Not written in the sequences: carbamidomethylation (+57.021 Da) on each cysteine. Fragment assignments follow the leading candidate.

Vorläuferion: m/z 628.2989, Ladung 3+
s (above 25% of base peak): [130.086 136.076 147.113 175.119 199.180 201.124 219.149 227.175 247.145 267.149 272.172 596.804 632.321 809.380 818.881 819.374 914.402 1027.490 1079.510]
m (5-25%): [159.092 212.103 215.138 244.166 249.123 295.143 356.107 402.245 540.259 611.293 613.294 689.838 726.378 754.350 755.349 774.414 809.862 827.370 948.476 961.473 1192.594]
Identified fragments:
y1: 175.119
y3: 402.245
y6: 774.414
y8: 1079.510
y8(2+): 540.259
y9: 1192.594
y9(2+): 596.804
y10(2+): 632.321
y11(2+): 689.838
y12(2+): 754.350
y13(2+): 818.881
b2: 247.145
y13-H2O(2+): 809.862
a2: 219.149
immonium W: 159.092
Suggested sequence: VFEEDALSW(+31.99)EDKLNR
Reliability: very likely, 90%
PTMs: dioxidation on W9; Formula: C82H123N21O30; Calculated mass: 1881.8745 Da; Precursor mass error: +0.2 ppm; Bond coverage: 9 of 14; Observed mass: 1881.875 Da; Residues the ladder does not order: V1-F2, S8-W9, E10-K12, L13-N14

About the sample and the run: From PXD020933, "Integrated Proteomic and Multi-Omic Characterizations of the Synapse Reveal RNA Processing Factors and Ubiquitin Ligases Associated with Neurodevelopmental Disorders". Organisms in this study: Homo sapiens and Mus musculus. The sample: strain: hiPSC-derived induced neurons; material: induced neurons; time: 3 weeks; extract: postsynaptic density fraction. The digesting enzyme was trypsin. Note that the data were acquired on Q Exactive with HCD fragmentation.